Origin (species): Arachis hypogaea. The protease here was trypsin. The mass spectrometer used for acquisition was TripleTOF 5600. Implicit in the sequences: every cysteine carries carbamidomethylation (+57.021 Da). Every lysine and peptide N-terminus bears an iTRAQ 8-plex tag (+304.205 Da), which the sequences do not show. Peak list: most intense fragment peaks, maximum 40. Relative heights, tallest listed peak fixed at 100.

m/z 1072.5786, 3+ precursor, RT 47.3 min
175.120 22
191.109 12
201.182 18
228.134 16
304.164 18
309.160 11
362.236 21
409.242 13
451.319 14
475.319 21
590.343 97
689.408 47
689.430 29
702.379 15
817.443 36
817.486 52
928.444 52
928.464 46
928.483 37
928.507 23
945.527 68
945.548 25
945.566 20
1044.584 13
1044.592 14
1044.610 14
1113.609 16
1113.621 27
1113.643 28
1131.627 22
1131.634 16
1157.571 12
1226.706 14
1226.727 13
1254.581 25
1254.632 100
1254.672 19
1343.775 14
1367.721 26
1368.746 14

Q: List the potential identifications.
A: GIDVQQVSLVINYDLPTQPENYLHR
Posterior probability: 99%

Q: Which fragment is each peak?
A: 175.12 is y(1), 228.13 is int(VQ), 362.24 is b(1), 475.32 is b(2), 590.34 is b(3), 689.41 is b(4), 702.38 is y(5), 817.49 is b(5), 928.44 is y(15)-NH3++, 928.46 is y(7), 928.51 is b(6)-NH3, 945.53 is b(6), 1044.59 is b(7), 1113.62 is b(8)-H2O, 1131.63 is b(8), 1157.57 is y(9), 1226.71 is b(9)-H2O, 1254.63 is y(10), 1343.78 is b(10), 1367.72 is y(11)

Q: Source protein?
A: RNA helicase (Ahy_A07g036260, A0A445CFQ1), residues 766 to 790; number of other genes with the same peptide: 8.

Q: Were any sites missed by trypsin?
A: Missed sites: 0.